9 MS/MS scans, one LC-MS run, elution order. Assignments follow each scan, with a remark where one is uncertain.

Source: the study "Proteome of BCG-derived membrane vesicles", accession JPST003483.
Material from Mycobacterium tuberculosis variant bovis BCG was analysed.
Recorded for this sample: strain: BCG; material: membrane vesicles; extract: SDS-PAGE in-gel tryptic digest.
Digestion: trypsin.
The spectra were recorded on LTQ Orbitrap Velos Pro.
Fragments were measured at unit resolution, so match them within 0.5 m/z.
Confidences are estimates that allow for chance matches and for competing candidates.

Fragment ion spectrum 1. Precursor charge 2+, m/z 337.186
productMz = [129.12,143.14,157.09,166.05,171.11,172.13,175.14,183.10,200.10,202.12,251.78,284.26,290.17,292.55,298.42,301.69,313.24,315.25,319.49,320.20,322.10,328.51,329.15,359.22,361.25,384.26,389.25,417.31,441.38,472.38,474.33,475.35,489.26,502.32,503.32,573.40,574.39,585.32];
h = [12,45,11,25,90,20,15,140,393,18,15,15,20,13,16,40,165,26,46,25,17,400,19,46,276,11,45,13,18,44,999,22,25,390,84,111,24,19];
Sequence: no confident match
Precursor neutral mass: 672.357 Da

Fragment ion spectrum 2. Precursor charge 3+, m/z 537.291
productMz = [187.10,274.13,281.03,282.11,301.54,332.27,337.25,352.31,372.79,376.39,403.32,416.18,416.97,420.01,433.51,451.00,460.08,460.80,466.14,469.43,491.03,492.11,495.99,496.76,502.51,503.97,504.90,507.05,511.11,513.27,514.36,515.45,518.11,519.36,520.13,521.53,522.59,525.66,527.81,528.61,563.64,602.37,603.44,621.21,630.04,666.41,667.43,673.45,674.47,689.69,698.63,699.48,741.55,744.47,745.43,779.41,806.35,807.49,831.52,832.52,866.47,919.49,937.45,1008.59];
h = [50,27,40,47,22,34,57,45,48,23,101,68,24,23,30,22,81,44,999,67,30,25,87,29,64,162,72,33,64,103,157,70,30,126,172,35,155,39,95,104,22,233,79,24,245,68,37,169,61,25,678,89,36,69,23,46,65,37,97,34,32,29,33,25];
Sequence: TLHDQALSAAAQAK(cam)K
Match probability: 0.65
Next best: TLHDQALSAAAQAKK(cam) (0.10)
Precursor neutral mass: 1608.851 Da
Identified fragments for the leading candidate:
466.14: y13+++
698.63: y13++
630.04: y12++
602.37: y5+
673.45: y6+
503.97: y14+++
514.36: y4-NH3+
513.27: y4-H2O+
403.32: y3+
831.52: y8+
495.99: b10-H2O++
603.44: y5+ isotope
515.45: y4-NH3+ isotope
744.47: y7+
666.41: b6+
469.43: b9++
674.47: y6+ isotope
337.25: y6++
372.79: y7++
779.41: b7+
352.31: b3+
667.43: b6+ isotope
332.27: y2+
832.52: y8+ isotope
937.45: b9+
866.47: b8+
919.49: b9-H2O+
1008.59: b10+
745.43: y7+ isotope

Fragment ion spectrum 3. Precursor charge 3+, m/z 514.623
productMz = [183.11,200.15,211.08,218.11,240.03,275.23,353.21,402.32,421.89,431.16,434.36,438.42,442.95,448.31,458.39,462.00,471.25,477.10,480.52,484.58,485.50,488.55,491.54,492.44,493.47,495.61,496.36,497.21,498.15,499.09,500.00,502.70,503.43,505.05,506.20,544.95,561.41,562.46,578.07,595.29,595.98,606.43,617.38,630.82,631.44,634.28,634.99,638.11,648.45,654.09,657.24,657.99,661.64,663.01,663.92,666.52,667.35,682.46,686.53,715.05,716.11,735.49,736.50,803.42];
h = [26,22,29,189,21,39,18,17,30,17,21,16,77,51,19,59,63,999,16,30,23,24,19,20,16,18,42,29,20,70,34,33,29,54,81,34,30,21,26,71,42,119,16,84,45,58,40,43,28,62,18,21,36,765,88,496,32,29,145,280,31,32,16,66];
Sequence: LPAATID(cam)QLKTDAK
Match probability: 0.60
Next best: LPAATIDQLK(cam)TDAK (0.05)
Precursor neutral mass: 1540.847 Da
Identified fragments for the leading candidate:
477.10: y13+++
663.01: b12++
666.52: y12++
715.05: y13++
218.11: y2+
630.82: y11++
595.29: y10++
803.42: y7+
544.95: y9++
211.08: b2+
183.11: a2+

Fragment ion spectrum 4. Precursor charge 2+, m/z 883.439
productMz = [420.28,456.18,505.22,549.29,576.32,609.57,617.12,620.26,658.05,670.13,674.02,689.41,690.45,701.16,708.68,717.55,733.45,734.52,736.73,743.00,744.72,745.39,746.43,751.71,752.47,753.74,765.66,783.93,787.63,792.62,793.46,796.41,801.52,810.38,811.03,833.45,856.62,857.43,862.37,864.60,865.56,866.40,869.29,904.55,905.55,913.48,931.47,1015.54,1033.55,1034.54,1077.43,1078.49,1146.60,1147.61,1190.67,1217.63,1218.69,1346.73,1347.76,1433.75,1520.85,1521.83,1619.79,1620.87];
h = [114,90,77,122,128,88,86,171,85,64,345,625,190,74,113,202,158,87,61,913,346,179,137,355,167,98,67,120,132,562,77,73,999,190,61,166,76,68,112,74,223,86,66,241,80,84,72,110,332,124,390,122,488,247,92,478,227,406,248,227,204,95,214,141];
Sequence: RYANAIGSAELAESSVQ
Match probability: 0.99
Next best: n/a
Backbone bonds with an ion: 13 of 16; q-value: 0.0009; Protein: PspA protein (pspA, P9WHP5); Precursor neutral mass: 1764.863 Da
Identified fragments:
689.41: b6+
1146.60: b11+
1217.63: b12+
1346.73: b13+
1077.43: y11+
674.02: b13++
1033.55: b10+
1347.76: b13+ isotope
1147.61: b11+ isotope
904.55: b9+
1218.69: b12+ isotope
1433.75: b14+
1619.79: b16+
1520.85: b15+
717.55: b14++
690.45: b6+ isotope
620.26: y6+
833.45: b8+
733.45: y7+
1620.87: b16+ isotope
746.43: b7+
576.32: b5+
1034.54: b10+ isotope
549.29: y5+
1078.49: y11+ isotope
420.28: y4+
862.37: y8+
1015.54: b10-H2O+
1521.83: b15+ isotope
1190.67: y12+
609.57: b12++
734.52: y7+ isotope
905.55: b9+ isotope
505.22: b4+

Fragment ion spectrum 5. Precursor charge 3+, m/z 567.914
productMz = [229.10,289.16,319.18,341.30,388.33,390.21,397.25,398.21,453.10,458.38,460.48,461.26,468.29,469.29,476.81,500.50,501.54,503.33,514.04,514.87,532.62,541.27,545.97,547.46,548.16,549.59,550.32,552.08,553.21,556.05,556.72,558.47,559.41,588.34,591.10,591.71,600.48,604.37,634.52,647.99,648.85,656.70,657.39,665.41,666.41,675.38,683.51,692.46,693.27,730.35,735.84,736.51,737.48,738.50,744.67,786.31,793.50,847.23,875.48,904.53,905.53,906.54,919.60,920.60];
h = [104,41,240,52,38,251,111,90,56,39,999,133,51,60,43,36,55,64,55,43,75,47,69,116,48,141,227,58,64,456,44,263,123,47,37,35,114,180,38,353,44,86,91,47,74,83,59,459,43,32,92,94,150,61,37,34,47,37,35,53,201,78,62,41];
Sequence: ITGNSSADDIATLAGSR and an iron(III) ion in place of three protons (+52.911 Da), position not fixed by the fragments
Match probability: 0.40
Next best: n/a
Precursor neutral mass: 1700.720 Da
Identified fragments:
692.46: b14++
647.99: b13-H2O++
390.21: y4+
319.18: y3+
604.37: y6+
549.59: b11++
600.48: b12++
656.70: b13++
675.38: y7+
503.33: y5+

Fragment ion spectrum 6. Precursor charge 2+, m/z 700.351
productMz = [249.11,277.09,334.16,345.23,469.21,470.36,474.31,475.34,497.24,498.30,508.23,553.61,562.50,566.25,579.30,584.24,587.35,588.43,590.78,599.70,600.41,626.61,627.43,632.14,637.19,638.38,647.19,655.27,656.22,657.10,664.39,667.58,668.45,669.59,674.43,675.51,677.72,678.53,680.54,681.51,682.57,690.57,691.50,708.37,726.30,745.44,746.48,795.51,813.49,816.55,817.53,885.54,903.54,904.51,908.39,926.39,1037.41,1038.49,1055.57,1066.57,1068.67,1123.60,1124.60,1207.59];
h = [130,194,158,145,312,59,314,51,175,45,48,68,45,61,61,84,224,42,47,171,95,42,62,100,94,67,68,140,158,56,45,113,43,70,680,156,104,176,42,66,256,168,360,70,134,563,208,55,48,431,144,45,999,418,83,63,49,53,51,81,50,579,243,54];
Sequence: FEGYSAASIEGIR
Match probability: 0.99
Next best: n/a
Backbone bonds with an ion: 9 of 12; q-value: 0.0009; Protein: Type 1 encapsulin shell protein (enc, I6WZG6); Precursor neutral mass: 1398.687 Da
Identified fragments:
903.54: y9+
674.43: y6+
1123.60: y11+
745.44: y7+
816.55: y8+
904.51: y9+ isotope
691.50: prec-H2O++
474.31: y4+
469.21: a4+
1124.60: y11+ isotope
587.35: y5+
746.48: y7+ isotope
277.09: b2+
497.24: b4+
334.16: b3+
675.51: y6+ isotope
345.23: y3+
817.53: y8+ isotope
655.27: b6+
726.30: b7+
249.11: a2+
637.19: b6-H2O+
584.24: b5+
908.39: b9-H2O+
1066.57: y10+
708.37: b7-H2O+
926.39: b9+
566.25: b5-H2O+
1207.59: b12-H2O+
1038.49: b10-NH3+
475.34: y4+ isotope
1055.57: b10+
1037.41: b10-H2O+
813.49: b8+
498.30: b4+ isotope
885.54: y9-H2O+
562.50: y11++
588.43: y5+ isotope

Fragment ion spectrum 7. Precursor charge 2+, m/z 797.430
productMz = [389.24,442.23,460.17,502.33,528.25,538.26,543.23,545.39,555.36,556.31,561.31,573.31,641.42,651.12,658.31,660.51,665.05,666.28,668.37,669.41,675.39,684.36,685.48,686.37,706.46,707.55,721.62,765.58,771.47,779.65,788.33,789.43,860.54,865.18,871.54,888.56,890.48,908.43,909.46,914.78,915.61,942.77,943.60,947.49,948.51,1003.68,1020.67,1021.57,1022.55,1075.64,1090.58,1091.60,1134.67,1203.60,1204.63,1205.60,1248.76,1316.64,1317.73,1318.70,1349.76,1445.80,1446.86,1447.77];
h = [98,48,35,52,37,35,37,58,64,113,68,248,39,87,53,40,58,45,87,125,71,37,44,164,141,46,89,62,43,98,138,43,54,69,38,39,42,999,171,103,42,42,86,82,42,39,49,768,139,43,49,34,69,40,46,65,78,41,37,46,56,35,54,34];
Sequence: MLTNLIN(deam)SGFILEK
Match probability: 0.95
Next best: n/a
Backbone bonds with an ion: 10 of 13; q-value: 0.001; Protein: Glutamine synthetase (glnA1, P9WN39); Precursor neutral mass: 1592.845 Da
Identified fragments:
908.43: y8+
1021.57: y9+
573.31: b5+
909.46: y8+ isotope
686.37: b6+
706.46: y6+
1022.55: y9+ isotope
788.33: prec-H2O++
669.41: b6-NH3+
556.31: b5-NH3+
389.24: y3+
668.37: b6-H2O+
1248.76: y11+
675.39: y12++
1134.67: y10+
1205.60: b11+
555.36: b5-H2O+
545.39: a5+
1349.76: y12+
658.31: a6+
502.33: y4+
442.23: b4-H2O+
707.55: y6+ isotope
1318.70: b12+
890.48: y8-H2O+
888.56: b8+
460.17: b4+
1445.80: y13-NH3+
1447.77: b13+

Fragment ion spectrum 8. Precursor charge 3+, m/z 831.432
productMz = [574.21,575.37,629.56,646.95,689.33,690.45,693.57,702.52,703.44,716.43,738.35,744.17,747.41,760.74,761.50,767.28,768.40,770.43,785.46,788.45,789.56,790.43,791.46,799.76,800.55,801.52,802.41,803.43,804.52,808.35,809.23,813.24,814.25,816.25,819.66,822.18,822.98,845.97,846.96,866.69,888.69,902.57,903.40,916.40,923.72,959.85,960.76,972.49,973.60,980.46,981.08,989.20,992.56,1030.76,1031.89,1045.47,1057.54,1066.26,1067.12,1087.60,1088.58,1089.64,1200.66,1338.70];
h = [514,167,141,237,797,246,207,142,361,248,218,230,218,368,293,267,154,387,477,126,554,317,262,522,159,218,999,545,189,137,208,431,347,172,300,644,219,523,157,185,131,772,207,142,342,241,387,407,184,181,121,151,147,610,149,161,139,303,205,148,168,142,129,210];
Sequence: FDVATILEHHELDGLLN(deam)GIASAR
Match probability: 0.95
Next best: n/a
Backbone bonds with an ion: 11 of 22; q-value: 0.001; Protein: Uncharacterized HTH-type transcriptional regulator Rv0043c (Rv0043c, P9WMG9); Precursor neutral mass: 2491.274 Da
Identified fragments:
802.41: y8+
689.33: y7+
902.57: b16++
1030.76: y19++
789.56: b14++
803.43: y8+ isotope
845.97: b15++
574.21: y6+
972.49: y10+
760.74: b13++
703.44: b12++
923.72: y17++
1066.26: y20++
690.45: y7+ isotope
646.95: b11++
973.60: y10+ isotope
575.37: y6+ isotope
1045.47: b19++
1087.60: y11+
1200.66: y12+

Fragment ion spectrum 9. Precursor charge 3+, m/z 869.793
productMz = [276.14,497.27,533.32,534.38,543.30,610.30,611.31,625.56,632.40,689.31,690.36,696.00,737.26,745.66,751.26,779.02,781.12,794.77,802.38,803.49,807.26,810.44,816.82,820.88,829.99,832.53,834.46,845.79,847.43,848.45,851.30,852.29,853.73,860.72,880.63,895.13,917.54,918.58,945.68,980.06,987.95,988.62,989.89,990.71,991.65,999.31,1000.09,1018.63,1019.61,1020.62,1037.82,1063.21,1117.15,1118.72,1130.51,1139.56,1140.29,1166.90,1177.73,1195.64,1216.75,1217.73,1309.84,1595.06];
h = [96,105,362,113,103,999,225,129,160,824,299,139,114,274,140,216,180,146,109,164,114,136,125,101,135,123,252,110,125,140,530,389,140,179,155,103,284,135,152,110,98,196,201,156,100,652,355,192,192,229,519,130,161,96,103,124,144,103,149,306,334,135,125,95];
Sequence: VNDPALPELAGVDVVVTDLGVEQTR picked at isotope +1
Match probability: 0.75
Next best: n/a
Precursor neutral mass: 2606.357 Da (M+1 peak)
Identified fragments:
610.30: b6+
689.31: y6+
999.31: y19++
1037.82: b21++
533.32: y4+
1216.75: y11+
917.54: y8+
745.66: b15++
1020.62: b10+
611.31: b6+ isotope
1018.63: y9+
632.40: y5+
696.00: b14++
1217.73: y11+ isotope
918.58: y8+ isotope
1139.56: y22++
534.38: y4+ isotope
845.79: b17++
802.38: y7+
497.27: b5+
987.95: b20++
276.14: y2+